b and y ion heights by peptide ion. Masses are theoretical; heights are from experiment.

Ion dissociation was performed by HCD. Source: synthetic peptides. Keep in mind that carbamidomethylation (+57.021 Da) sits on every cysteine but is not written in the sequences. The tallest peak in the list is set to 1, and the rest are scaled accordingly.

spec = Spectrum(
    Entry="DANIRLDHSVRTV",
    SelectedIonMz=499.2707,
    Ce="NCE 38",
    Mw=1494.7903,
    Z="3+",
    mzs=np.array([110.071, 118.086, 187.071, 219.134, 301.114, 349.701, 375.235, 407.214, 414.198, 463.756, 468.238, 474.303, 541.807, 561.336, 570.299, 598.349, 655.370, 683.383, 690.889, 698.394, 798.410, 813.421, 926.505]),
    intensities=np.array([1.00, 0.03, 0.29, 0.04, 0.08, 0.15, 0.14, 0.06, 0.03, 0.04, 0.08, 0.32, 0.12, 0.95, 0.11, 0.28, 0.68, 0.18, 0.15, 0.42, 0.41, 0.09, 0.05]),
    ann=["imm(H)", "y1", "b2", "y2", "b3", "y6++", "y3", "y7++", "b4", "y8++", "b8++", "y4", "y9++", "y5", "b5", "y10++", "y11++", "b6", "y12++", "y6", "b7", "y7", "y8"]
)

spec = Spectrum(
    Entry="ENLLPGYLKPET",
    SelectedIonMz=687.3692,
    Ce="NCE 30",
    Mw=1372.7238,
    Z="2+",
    mzs=np.array([120.066, 244.093, 346.161, 357.177, 452.742, 470.261, 474.256, 509.284, 587.340, 750.403, 807.425, 904.477, 1017.562, 1130.646]),
    intensities=np.array([0.02, 0.66, 0.10, 1.00, 0.11, 0.08, 0.10, 0.01, 0.03, 0.01, 0.03, 0.59, 0.07, 0.03]),
    ann=["y1", "b2", "y3", "b3", "y8++", "b4", "y4", "y9++", "y5", "y6", "y7", "y8", "y9", "y10"]
)

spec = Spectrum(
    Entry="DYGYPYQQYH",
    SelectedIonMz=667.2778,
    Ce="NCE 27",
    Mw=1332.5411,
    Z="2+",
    mzs=np.array([156.077, 279.098, 319.140, 336.119, 418.190, 447.199, 499.182, 499.722, 575.257, 738.321, 835.373, 998.437, 1055.458]),
    intensities=np.array([0.10, 0.27, 0.03, 0.72, 0.27, 0.04, 0.06, 0.06, 0.04, 0.05, 1.00, 0.04, 0.11]),
    ann=["y1", "b2", "y2", "b3", "y6++", "y3", "b4", "y7++", "y4", "y5", "y6", "y7", "y8"]
)

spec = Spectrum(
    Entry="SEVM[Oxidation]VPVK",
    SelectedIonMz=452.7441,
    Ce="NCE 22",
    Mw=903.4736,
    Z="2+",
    mzs=np.array([147.113, 217.082, 316.150, 343.234, 344.707, 409.228, 442.302, 463.186, 562.254, 589.338, 688.406, 758.375, 817.449]),
    intensities=np.array([0.05, 0.61, 0.07, 0.17, 0.16, 0.03, 0.08, 0.05, 0.05, 0.29, 1.00, 0.02, 0.03]),
    ann=["y1", "b2", "b3", "y3", "y6++", "y7++", "y4", "b4", "b5", "y5", "y6", "b7", "y7"]
)